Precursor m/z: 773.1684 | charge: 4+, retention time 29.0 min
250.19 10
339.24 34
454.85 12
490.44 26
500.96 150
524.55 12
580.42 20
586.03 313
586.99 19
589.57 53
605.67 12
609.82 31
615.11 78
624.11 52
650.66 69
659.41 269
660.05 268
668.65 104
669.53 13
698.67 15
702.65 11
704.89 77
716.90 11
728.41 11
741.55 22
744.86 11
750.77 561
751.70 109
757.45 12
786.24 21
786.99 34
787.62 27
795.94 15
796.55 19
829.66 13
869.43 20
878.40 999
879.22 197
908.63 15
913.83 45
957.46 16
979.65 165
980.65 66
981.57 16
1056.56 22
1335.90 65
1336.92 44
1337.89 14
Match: (+304.21)-AQTSTDAPTSAPSAPPSTPTPSAGK(+304.21)R - high, 90%
PTMs: a TMTpro tag on the N-terminus and a TMTpro tag on K25
Chemical formula: C119[13C]14H219N33[15N]4O46
Calculated mass: 3088.6286 Da
Precursor error: +5.1 ppm
Share of listed intensity explained: 65%
Bond coverage: 5 of 25
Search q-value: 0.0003
Protein match: SURP and G-patch domain-containing protein 1 (SUGP1, Q8IWZ8)
Location: 99-124
Taxon: Homo sapiens
Precursor neutral mass: 3088.644 Da
Assignments:
250.19 10 none
339.24 34 none
454.85 12 none
490.44 26 b7 2+
500.96 150 none
524.55 12 none
580.42 20 none
586.03 313 y15 3+
586.99 19 none
589.57 53 none
605.67 12 none
609.82 31 none
615.11 78 none
624.11 52 none
650.66 69 none
659.41 269 b11-H2O 2+
660.05 268 none
668.65 104 b11 2+
669.53 13 none
698.67 15 none
702.65 11 none
704.89 77 none
716.90 11 none
728.41 11 none
741.55 22 none
744.86 11 none
750.77 561 y12 2+
751.70 109 none
757.45 12 none
786.24 21 y13 2+
786.99 34 b14-H2O 2+
787.62 27 none
795.94 15 none
796.55 19 none
829.66 13 none
869.43 20 none
878.40 999 y15 2+
879.22 197 none
908.63 15 none
913.83 45 y16 2+
957.46 16 none
979.65 165 b7
980.65 66 b7 M+1
981.57 16 none
1056.56 22 y19 2+
1335.90 65 b11
1336.92 44 b11 M+1
1337.89 14 none

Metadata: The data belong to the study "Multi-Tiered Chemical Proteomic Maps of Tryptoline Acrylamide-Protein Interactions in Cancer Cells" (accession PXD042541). Material from Homo sapiens was analysed. Sample details: strain: Ramos; material: cells. Proteolysis was carried out with trypsin. Spectra were acquired by CID fragmentation. Fragment masses are of low resolution, good to about 0.5 m/z.